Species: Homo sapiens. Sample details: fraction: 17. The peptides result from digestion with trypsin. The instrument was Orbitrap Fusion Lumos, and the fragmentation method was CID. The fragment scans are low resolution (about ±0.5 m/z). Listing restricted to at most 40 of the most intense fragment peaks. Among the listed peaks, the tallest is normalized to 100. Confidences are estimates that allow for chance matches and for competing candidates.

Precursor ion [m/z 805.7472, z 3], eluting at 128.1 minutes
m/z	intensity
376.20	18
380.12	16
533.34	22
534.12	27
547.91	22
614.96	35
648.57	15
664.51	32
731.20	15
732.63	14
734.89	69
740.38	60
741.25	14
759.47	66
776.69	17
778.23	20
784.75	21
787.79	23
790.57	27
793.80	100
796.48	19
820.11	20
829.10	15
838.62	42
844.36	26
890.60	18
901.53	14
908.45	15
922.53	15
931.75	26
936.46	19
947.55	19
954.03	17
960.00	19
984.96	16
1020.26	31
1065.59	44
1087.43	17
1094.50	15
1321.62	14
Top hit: (ac)-AQHDFVPAWLNFSTPQSAK(tmt), 0.99
Mods: acetylation on the N-terminus and a TMT 6/10/11-plex tag on K19
Molecular formula: C109[13C]4H164N27[15N]O31
Calculated mass: 2414.2222 Da
Precursor mass error: -1.0 ppm
Intensity explained: 45%
Cleavages seen: 10 of 18
From protein: Vasculin-like protein 1 (GPBP1L1, Q9HC44)
Protein positions: 2-20
Species: Homo sapiens
Neutral mass: 2414.220 Da
Stretches of unproven order: A1-Q2, H3-V6, P7-A8, L10-N11, P15-S17
Ions assigned: {"376.20": "y1", "547.91": "b9^2 or y8^2", "734.89": "b12^2", "740.38": "b6", "741.25": "b6 iso1", "759.47": "y5", "778.23": "b13^2", "820.11": "b14-H2O^2", "829.10": "b14^2", "838.62": "y13^2", "908.45": "b8", "947.55": "y7", "984.96": "b17^2", "1020.26": "b18^2", "1087.43": "y17^2", "1094.50": "b9", "1321.62": "b11"}